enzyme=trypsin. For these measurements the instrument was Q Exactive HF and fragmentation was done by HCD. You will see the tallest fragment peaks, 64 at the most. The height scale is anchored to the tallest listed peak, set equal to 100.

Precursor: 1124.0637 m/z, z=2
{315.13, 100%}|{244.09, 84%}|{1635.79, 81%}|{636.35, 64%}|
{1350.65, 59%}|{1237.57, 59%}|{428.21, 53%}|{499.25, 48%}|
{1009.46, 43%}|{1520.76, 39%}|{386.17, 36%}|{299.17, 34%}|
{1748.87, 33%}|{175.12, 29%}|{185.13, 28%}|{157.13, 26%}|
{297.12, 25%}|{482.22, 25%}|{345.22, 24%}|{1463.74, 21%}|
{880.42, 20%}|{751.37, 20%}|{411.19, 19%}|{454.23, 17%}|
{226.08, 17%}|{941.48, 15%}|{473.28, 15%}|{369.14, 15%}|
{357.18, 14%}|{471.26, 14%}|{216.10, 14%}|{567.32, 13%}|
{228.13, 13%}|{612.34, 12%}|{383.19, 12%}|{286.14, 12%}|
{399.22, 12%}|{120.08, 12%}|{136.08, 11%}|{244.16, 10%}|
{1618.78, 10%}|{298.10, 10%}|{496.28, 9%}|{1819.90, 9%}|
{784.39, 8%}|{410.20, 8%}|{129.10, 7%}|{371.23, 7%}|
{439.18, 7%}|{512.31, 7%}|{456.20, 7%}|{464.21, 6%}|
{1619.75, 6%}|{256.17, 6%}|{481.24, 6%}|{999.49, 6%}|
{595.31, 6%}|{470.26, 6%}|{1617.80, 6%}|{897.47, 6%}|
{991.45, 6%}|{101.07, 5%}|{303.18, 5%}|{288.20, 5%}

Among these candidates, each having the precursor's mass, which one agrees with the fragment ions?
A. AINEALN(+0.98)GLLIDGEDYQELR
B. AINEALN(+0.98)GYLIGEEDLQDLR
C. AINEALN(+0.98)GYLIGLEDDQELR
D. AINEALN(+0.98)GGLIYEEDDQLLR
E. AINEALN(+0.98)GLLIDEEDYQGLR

Option E, AINEALN(+0.98)GLLIDEEDYQGLR. Matches (b and y ions) = 17 for A, 13 for B, 13 for C, 13 for D and 22 for E.

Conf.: 0.99
Peak assignments: [(315.13, "internal NEA"), (244.09, "internal NE"), (1635.79, "y14"), (636.35, "y5"), (1350.65, "y11"), (1237.57, "y10"), (428.21, "b4"), (499.25, "b5"), (1009.46, "y8"), (1520.76, "y13"), (299.17, "b3"), (1748.87, "y15"), (175.12, "y1"), (185.13, "b2"), (157.13, "a2"), (297.12, "internal NEA-18"), (482.22, "b5-17"), (345.22, "y3"), (1463.74, "y12"), (880.42, "y7"), (751.37, "y6"), (411.19, "b4-17"), (226.08, "internal NE-18"), (473.28, "y4"), (357.18, "internal INE"), (471.26, "a5"), (216.10, "internal NE-28"), (228.13, "internal IN"), (612.34, "b6"), (286.14, "internal LN(+0.98)G"), (399.22, "internal LN(+0.98)GL"), (136.08, "imm Y"), (1819.90, "y16"), (784.39, "b8"), (410.20, "b4-18"), (481.24, "b5-18"), (595.31, "b6-17"), (897.47, "b9"), (991.45, "y8-18"), (101.07, "imm Q"), (288.20, "y2")]